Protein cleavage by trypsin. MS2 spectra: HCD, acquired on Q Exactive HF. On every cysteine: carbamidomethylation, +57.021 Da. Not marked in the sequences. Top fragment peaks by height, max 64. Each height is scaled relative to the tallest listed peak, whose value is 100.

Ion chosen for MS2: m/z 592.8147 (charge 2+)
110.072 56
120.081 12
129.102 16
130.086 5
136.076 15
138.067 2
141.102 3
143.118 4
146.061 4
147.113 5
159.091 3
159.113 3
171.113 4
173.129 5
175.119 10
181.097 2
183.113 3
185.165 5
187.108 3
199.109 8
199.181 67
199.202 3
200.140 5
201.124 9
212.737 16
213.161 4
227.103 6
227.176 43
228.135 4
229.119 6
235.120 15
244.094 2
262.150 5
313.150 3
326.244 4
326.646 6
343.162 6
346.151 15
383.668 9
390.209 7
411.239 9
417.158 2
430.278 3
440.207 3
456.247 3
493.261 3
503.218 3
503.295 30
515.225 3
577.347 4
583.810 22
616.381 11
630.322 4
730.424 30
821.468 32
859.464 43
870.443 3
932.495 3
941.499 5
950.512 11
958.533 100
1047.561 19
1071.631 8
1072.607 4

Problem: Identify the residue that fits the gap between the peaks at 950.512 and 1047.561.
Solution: The distance between the peaks is 97.049, which fits the residue mass of proline (P), 97.053.

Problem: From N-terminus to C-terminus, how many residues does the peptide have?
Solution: Peptide length = 10 residues.

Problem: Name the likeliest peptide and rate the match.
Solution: HPEPFFALAR (confidence 99%)

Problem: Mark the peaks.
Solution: 110.07 imm(H), 120.08 imm(F), 175.12 y1, 235.12 b2, 346.15 b3-18, 411.24 y7(2+), 430.28 y4, 577.35 y5, 583.81 p-18(2+), 821.47 y7, 932.50 y8-18, 950.51 y8, 1047.56 y9
Likely co-fragmented peptide: IIVENIIQSR (2+, m/z 592.85): 227.18 b2, 262.15 y2, 326.24 b3, 390.21 y3, 503.30 y4, 616.38 y5, 730.42 y6, 859.46 y7, 958.53 y8